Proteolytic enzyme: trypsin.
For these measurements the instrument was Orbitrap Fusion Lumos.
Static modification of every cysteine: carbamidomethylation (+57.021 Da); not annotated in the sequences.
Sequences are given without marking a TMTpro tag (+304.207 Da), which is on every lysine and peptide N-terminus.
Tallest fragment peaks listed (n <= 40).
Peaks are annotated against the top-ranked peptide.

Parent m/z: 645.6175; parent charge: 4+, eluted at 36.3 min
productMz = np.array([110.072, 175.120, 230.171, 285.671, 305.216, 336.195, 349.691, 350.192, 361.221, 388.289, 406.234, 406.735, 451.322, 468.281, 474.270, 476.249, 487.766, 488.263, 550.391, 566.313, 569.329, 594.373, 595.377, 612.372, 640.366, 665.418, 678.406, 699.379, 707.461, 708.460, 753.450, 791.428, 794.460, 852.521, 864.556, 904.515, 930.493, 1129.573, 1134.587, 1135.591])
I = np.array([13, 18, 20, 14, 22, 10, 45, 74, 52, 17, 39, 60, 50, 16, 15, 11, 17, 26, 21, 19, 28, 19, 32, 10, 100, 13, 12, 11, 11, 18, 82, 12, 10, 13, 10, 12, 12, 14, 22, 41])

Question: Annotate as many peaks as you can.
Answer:
305.216	tag ion
451.322	y1
468.281	b1
550.391	y2
569.329	b2
612.372	a3
640.366	b3
665.418	y3
678.406	y6++
753.450	b4
794.460	y4
852.521	b5

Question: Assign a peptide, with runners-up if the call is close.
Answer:
#1 YTALVDQEEKEDVK | 0.99

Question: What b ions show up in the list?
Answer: b1, b2, b3, b4 and b5.

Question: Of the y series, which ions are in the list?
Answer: y1, y2, y3, y4 and y6.

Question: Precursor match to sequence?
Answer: Calculated m/z 645.6151 implies an error of +3.8 ppm.